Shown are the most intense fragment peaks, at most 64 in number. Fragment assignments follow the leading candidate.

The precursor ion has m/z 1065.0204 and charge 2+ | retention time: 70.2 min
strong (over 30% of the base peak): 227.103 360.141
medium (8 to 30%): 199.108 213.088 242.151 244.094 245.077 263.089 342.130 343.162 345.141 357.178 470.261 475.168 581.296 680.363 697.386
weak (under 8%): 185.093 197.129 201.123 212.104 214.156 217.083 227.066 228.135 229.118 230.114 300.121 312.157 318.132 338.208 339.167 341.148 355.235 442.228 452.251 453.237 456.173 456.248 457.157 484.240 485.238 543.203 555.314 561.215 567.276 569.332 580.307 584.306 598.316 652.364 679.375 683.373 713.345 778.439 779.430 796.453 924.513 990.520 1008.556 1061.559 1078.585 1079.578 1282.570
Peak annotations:
- y2, 263.089
- y3, 360.141
- y4, 475.168
- b2, 242.151
- b3, 355.235
- b4, 470.261
- b5, 598.316
- b6, 697.386
- b7, 796.453
- b8, 924.513
- y2-H2O, 245.077
- y3-H2O, 342.130
- y4-H2O, 457.157
- b3-NH3, 338.208
- b4-H2O, 452.251
- b4-NH3, 453.237
- b5-H2O, 580.307
- b5-NH3, 581.296
- b6-H2O, 679.375
- b6-NH3, 680.363
- b7-H2O, 778.439
- b7-NH3, 779.430
- b9-NH3, 1008.556
- b10-H2O, 1078.585
- b10-NH3, 1079.578
- a2, 214.156
- int DP-CO, 185.093
- int PE-CO, 199.108
- int LS, 201.123
- int QT-H2O, 212.104
- int DP, 213.088
- int SE, 217.083
- int PE, 227.103
- int QV, 228.135
- int ID, 229.118
- int QT, 230.114
- int DQ, 244.094
- int SET-H2O, 300.121
- int SET, 318.132
- int QDP, 341.148
- int DQV, 343.162
- int TQD, 345.141
- int IDQ, 357.178
- int DQVV, 442.228
- int IDQV, 456.248
Peptide candidates:
  QLIDQVVQTALSETQDPED	99%
Mods: none
Monoisotopic mass: 2128.0172 Da
Error: +4.3 ppm
Matched intensity: 87%
Backbone bonds with an ion: 10 of 18
Peptide ends: one end was not made by the enzyme
Residues the ladder does not order: Q1-L2, T9-Q15, E18-D19

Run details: Conditions of this sample: organism: Pseudodiploria clivosa; material: coral nubbin (tissue with skeleton). Digestion of the proteins employed trypsin. Note that the instrument was Orbitrap Fusion Lumos.